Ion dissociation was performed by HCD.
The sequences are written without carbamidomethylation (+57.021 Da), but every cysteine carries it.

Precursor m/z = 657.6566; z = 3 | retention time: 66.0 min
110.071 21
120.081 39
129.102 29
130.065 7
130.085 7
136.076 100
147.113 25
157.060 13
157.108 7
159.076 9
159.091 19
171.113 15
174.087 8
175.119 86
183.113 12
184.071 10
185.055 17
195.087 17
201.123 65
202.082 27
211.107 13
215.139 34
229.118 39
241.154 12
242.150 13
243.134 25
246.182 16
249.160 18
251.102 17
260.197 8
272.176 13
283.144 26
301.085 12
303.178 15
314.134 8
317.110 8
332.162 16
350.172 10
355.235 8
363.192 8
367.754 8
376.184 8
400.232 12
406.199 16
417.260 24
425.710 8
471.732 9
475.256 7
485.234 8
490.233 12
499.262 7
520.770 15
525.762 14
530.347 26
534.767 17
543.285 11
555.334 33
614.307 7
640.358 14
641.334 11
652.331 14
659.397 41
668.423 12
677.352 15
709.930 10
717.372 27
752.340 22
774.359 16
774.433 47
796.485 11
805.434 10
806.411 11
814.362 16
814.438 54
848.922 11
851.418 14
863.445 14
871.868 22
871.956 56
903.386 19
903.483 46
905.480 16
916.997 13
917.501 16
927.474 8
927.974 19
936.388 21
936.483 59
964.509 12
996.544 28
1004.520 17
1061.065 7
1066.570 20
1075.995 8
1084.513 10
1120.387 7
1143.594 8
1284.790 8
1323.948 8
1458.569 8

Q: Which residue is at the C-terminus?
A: R (arginine).

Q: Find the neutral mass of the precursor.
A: From (m/z − 1.00728) × 3 we get 1969.948 Da.

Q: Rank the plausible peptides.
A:
  VEDYRNKYEDEINKR (confidence 0.98)

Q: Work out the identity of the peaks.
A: 136.08 Y immonium; 175.12 y1; 201.12 a2; 774.43 y6; 659.40 y5; 229.12 b2; 530.35 y4; 417.26 y3; 534.77 b8 2+; 332.16 b5 2+; 525.76 b8-H2O 2+; 211.11 b2-H2O; 400.23 y3-NH3; 543.29 y12 3+; 157.11 y1-H2O